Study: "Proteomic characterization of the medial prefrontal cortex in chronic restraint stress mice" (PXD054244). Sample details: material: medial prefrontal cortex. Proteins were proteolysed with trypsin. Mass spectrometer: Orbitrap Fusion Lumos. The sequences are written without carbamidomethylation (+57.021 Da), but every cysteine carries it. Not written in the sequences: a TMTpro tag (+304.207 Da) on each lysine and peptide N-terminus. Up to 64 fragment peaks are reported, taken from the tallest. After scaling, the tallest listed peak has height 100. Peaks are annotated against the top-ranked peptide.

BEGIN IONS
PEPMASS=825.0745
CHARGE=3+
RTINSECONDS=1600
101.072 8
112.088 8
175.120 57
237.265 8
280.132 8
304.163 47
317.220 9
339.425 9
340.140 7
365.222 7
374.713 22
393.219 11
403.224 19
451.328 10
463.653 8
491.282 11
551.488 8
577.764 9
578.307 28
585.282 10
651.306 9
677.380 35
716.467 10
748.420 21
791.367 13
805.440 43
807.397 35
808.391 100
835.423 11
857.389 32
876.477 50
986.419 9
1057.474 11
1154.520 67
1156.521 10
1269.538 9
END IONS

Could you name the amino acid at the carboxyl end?
Arginine, i.e. R.

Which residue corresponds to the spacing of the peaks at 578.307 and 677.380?
Here the gap is 99.073, a match for valine (V) with its residue mass of 99.068.

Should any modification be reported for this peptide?
Negative.

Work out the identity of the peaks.
y1 175.120, y5 585.282, y8 857.389, y9 986.419, y10 1057.474, y11 1154.520, y11++ 577.764, y12 1269.538, b2 491.282, b3 578.307, b4 677.380, b5 748.420, b6 805.440, b7 876.477, imm. Q 101.072, imm. R-NH3 112.088

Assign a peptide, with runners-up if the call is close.
1. ADSVAGAIQSDPAEGSQESHGR, probability 99%